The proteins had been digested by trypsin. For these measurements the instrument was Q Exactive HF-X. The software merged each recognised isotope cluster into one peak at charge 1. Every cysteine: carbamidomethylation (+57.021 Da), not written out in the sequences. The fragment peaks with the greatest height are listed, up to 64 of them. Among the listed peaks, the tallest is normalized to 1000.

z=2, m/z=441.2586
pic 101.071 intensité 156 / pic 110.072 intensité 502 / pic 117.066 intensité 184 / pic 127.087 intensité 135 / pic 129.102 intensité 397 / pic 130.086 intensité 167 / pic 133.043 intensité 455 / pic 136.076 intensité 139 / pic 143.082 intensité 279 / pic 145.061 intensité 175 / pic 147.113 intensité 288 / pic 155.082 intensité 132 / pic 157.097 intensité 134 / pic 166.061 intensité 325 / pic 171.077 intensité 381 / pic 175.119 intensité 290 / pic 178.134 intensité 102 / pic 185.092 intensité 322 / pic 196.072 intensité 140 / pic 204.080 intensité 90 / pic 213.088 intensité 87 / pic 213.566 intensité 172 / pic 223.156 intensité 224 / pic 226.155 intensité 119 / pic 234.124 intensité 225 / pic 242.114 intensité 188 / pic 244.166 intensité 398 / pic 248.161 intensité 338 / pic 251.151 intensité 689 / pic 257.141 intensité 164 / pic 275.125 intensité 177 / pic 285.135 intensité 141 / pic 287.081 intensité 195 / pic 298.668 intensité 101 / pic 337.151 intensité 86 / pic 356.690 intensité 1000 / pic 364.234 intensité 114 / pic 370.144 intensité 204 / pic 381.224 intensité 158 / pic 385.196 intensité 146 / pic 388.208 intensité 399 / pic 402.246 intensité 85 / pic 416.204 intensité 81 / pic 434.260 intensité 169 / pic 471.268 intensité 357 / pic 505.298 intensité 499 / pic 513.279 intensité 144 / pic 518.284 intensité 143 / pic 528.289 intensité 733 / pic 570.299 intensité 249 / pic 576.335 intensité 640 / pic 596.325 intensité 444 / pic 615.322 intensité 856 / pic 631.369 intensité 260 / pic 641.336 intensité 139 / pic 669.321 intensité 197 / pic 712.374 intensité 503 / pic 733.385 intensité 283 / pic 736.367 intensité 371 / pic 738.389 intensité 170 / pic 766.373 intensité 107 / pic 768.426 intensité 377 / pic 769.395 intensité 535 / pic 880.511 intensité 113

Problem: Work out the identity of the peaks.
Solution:
| m/z | ion |
|---|---|
| 251.151 | b2 |
| 110.072 | Imm-H |
| 244.166 | y2 |
| 129.102 | y1-H2O |
| 768.426 | y6 |
| 147.113 | y1 |
| 631.369 | y5 |
| 223.156 | a2 |
| 130.086 | y1-NH3 |
| 381.224 | y3 |
| 518.284 | y4 |
| 226.155 | y2-H2O |
| 364.234 | b3 |

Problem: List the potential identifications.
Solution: LHLHHPK, probability 99%

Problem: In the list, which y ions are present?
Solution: y1, y2, y3, y4, y5 and y6.

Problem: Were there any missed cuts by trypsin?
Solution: None present.

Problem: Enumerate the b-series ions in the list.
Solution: b2 and b3.

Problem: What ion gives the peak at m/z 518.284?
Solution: Ion: y4. m/z: 518.284. Corresponds to the last 4 residues (HHPK), charge 1+.